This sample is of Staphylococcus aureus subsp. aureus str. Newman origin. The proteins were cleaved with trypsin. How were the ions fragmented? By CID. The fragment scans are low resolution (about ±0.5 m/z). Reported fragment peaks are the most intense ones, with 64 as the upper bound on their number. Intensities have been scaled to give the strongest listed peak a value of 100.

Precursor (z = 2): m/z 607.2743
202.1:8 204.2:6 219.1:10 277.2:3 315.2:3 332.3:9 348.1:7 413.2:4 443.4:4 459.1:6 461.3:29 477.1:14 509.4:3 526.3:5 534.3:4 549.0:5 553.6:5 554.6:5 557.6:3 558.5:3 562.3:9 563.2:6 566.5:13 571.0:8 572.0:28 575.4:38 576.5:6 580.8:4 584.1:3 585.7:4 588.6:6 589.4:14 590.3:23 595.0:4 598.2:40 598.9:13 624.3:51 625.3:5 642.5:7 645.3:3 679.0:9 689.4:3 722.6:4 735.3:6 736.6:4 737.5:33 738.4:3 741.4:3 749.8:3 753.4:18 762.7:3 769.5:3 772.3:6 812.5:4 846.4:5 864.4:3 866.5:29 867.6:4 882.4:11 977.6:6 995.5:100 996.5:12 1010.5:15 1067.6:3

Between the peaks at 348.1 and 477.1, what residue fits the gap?
Here the gap is 129.0, a match for glutamate (E) with its residue mass of 129.0.

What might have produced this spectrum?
{"AM[Oxidation]EELYEQGK": "99%"}

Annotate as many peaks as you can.
204.2 -> y2 +GK, 332.3 -> y3 +Q, 461.3 -> y4 +E, 624.3 -> y5 +Y, 737.5 -> y6 +L, 866.5 -> y7 +E, 995.5 -> y8 +E, 572.0 -> y9++ +M[Oxidation], 219.1 -> b2 +AM[Oxidation], 348.1 -> b3 +E, 477.1 -> b4 +E, 590.3 -> b5 +L, 753.4 -> b6 +Y, 882.4 -> b7 +E, 1010.5 -> b8 +Q, 1067.6 -> b9 +G, 315.2 -> y3-NH3, 735.3 -> b6-H2O, 864.4 -> b7-H2O, 562.3 -> a5, 598.2 -> prec-H2O++, 625.3 -> y5 M+1, 738.4 -> y6 M+1, 867.6 -> y7 M+1, 996.5 -> y8 M+1

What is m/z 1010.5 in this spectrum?
The ion observed at m/z 1010.5 is b8. It represents the first 8 residues (AMEELYEQ), charge 1+.